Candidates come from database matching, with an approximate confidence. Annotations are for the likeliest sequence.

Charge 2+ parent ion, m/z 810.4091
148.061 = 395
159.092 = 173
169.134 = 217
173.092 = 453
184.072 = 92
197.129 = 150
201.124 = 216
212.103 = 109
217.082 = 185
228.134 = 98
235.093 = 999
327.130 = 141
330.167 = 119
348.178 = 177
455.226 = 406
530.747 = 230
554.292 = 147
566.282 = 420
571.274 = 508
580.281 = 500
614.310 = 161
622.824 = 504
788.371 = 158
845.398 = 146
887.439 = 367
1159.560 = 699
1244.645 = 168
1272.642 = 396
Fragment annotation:
y1 +E: 148.061
y2 +S: 235.093
y3 +L: 348.178
b2 +VP: 197.129
b5 +NDK: 554.292
b7 +WF: 887.439
b11: 1159.560
b11++: 580.281
b12 +L: 1272.642
y2-H2O: 217.082
y3-H2O: 330.167
b11-H2O++: 571.274
a2: 169.134
a12: 1244.645
internal LS: 201.124
internal PN: 212.103
internal PND: 327.130
internal PNDK: 455.226
internal PNDKWF: 788.371
W immonium: 159.092
Best hit: VPNDKWFGSGALLSE
Certainty: 99%
Calculated mass: 1618.7991 Da; Share of listed intensity explained: 75%; Backbone bonds with an ion: 7 of 14; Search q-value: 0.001; Protein match: Serine protease MASP3 (3, Q8CIR9); Position in protein: 83-97; Order not fixed by the main ion series: V1-P2, N3-K5, W6-F7, G8-A11

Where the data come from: Enzyme: none (no digestion step). The instrument in this experiment was Q Exactive.